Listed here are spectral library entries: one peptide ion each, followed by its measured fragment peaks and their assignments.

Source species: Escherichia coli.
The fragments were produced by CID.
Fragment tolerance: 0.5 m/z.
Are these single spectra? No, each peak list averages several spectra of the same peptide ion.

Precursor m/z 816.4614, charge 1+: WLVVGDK
244.20 4
255.20 11
262.20 5
272.10 21 a2
283.10 7
300.10 36 b2
301.10 5
319.20 40 y3
343.20 3
354.20 9
357.10 4
371.20 12 a3
382.40 4
397.10 4
399.20 51 b3
400.20 10
411.10 3
418.30 100 y4
428.30 4
453.30 5
456.30 12
470.20 10 a4
472.30 4
482.30 4
498.20 16 b4
499.30 7 b4 13C
510.20 4
517.20 66 y5
527.30 6
545.20 6
553.20 6
555.30 8
571.10 16
597.20 3
599.00 5
624.20 3
625.30 5
630.30 8 y6
641.50 4
642.50 6
651.50 4
652.40 8 b6-H2O
653.20 7
658.30 3
659.30 8
670.20 34 b6
672.30 5
683.20 4
687.40 5
688.30 7
689.30 7
693.50 4
698.40 3
702.00 4
710.30 4
711.20 5
712.30 4
715.20 4
722.60 4
723.30 4
728.20 5
729.30 4
734.20 3
741.20 4
741.90 6
742.90 5
751.00 3
752.60 4
753.60 4
754.70 5
755.30 4
756.30 3
757.20 3
758.30 4
762.30 4
763.30 18
771.40 8
772.30 7
774.30 11
775.20 6
777.90 4
778.80 4
780.40 8
781.30 6
782.60 4
784.60 6
785.50 7
786.30 6
788.50 7
789.40 3
792.20 4
793.50 14
794.50 6
797.50 23
798.40 63 parent-H2O
799.30 31
800.60 6
803.80 5
806.80 21
807.50 7
P(correct): 0.99

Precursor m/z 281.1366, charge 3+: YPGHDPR
91.40 1
119.30 3
136.20 39 imm Y
137.20 4
147.20 17
148.20 1
194.30 2
214.30 1
226.20 6
227.10 3
228.10 9 b4²⁺
228.80 2
229.70 1
230.40 2
233.30 2
244.00 2
249.40 1
253.10 2
254.30 2
261.10 2 b2
262.90 3 y4²⁺
266.30 3
269.70 2
272.20 100 y2
273.20 13
274.20 1
275.50 3
291.20 5 y5²⁺
292.10 2
310.10 4
330.90 2
333.20 1
339.80 79 y6²⁺
340.80 3
364.40 1
374.20 1
387.20 2 y3
389.20 2
407.10 63
408.10 11
412.70 2
455.10 2
553.20 3
P(correct): 0.98

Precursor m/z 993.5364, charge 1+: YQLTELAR
292.10 6
308.30 3
325.10 4
326.20 6
342.20 4
344.20 6
358.10 8
359.20 28 y3
360.20 6 y3 13C
394.00 3
397.20 4
403.10 3
405.20 6
415.20 3
431.20 3
437.20 8
439.30 3
454.20 3
455.10 6
456.20 5
457.30 3
471.20 7
487.20 4
488.30 9 y4 or b4-H2O
489.20 5
504.20 3
505.40 4
506.30 3
510.30 4
528.30 3
550.20 6
554.10 4
555.20 3
560.20 4
567.30 4
568.20 5
571.20 4
572.20 8
573.20 3
582.20 4
589.30 9 y5
590.30 4 y5 13C
599.20 9
600.20 6
601.00 3
602.20 3
616.20 4
617.20 11 b5-H2O
618.30 4 b5-H2O 13C
621.30 3
635.40 6
638.30 4
639.20 4
656.40 3
673.30 4
684.30 3
685.30 12
686.20 4
688.20 7
689.20 3
702.40 17 y6
703.20 6
706.10 3
712.30 4
713.30 4
720.20 3
730.30 13 b6-H2O
731.30 4 b6-H2O 13C
734.80 3
748.40 6
774.10 3
783.30 4
784.30 3
801.20 13
802.20 5
813.50 3
819.30 8
820.30 7
828.50 3
830.50 5
886.40 3
914.60 4
915.50 4
931.30 8
932.50 5
933.40 6
940.00 6
941.30 8
947.50 4
948.50 5
949.30 65
950.40 15
951.40 6
957.50 7
958.30 48
959.50 37
960.50 8
975.40 89 parent-H2O
976.30 100
977.60 17
P(correct): 0.99